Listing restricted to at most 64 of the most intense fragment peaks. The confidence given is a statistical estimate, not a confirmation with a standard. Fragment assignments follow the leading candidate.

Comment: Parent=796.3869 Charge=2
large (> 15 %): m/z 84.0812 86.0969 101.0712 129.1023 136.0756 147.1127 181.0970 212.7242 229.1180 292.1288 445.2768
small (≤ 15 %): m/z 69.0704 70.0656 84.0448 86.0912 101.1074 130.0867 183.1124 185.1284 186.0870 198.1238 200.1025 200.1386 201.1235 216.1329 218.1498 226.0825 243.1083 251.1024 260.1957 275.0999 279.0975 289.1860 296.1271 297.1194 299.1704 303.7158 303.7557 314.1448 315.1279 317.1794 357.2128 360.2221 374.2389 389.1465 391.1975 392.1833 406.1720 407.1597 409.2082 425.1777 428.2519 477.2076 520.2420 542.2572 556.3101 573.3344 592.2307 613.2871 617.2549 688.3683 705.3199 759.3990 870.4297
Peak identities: 147.1127 y1; 260.1957 y2; 374.2389 y3; 445.2768 y4; 573.3344 y5; 688.3683 y6; 759.3990 y7; 229.1180 b2; 392.1833 b3; 520.2420 b4; 705.3199 b6; 129.1023 y1-H2O; 130.0867 y1-NH3; 357.2128 y3-NH3; 428.2519 y4-NH3; 556.3101 y5-NH3; 870.4297 y8-NH3; 617.2549 b5-NH3; 201.1235 a2; 186.0870 int NA; 200.1025 int AQ; 243.1083 int QN; 251.1024 int DY-CO; 279.0975 int DY; 292.1288 int YQ; 299.1704 int ANL; 314.1448 int QNA; 315.1279 int QAD; 406.1720 int YQN; 477.2076 int YQNA; 84.0448 imm. Q-NH3; 84.0812 imm. K-NH3; 86.0969 imm. L/I; 101.0712 imm. Q; 101.1074 imm. K; 136.0756 imm. Y
Proposed sequence: IDYQNAQADQANLK
Confidence: firm, 99%
PTMs: none | Formula: C67H106N20O25 | Calculated monoisotopic mass: 1590.7638 Da | Explained intensity: 76% | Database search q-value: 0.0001 | Protein's organism: Fructobacillus tropaeoli | Order not fixed by the main ion series: I1-D2, N5-A6

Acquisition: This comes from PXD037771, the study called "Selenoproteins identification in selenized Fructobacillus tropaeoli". Sample organism: Fructobacillus tropaeoli. Recorded for this sample: strain: CRL 2034; material: cell-free extract; medium: MRSf; time: 24 h growth; extract: size-exclusion chromatography selenium peak fraction, trypsin digest. The proteins were cleaved with trypsin. Spectra from Q Exactive HF, fragmentation method HCD.